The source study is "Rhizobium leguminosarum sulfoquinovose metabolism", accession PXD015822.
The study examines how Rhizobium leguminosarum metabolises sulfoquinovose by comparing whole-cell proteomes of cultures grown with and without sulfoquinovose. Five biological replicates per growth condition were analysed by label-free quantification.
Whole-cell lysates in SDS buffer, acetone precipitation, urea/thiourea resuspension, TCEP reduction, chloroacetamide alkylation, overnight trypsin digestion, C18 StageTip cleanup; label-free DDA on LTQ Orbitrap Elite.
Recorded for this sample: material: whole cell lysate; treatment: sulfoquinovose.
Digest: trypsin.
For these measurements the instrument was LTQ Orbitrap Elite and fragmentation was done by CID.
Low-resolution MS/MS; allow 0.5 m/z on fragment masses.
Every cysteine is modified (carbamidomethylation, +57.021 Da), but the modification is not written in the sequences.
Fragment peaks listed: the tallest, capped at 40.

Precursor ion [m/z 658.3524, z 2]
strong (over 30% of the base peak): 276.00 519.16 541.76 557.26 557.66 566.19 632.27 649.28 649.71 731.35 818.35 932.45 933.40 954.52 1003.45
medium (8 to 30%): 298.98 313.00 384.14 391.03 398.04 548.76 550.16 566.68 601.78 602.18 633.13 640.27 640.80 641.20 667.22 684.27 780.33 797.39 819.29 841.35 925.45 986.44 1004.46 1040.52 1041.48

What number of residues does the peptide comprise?
12 residues long.

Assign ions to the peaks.
276.00 y2, 391.03 y3, 519.16 y4, 632.27 y5, 731.35 y6, 818.35 y7, 932.45 y8, 1003.45 y9, 566.19 y10++, 601.78 y11++, 313.00 b3, 384.14 b4, 684.27 b7, 797.39 b8, 925.45 b9, 1040.52 b10, 986.44 y9-NH3, 667.22 b7-NH3, 780.33 b8-NH3, 649.28 precursor-H2O++, 633.13 y5 13C, 819.29 y7 13C, 933.40 y8 13C, 1004.46 y9 13C, 1041.48 b10 13C

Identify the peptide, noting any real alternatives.
IAQANSVLQDTR
Probability correct: 99%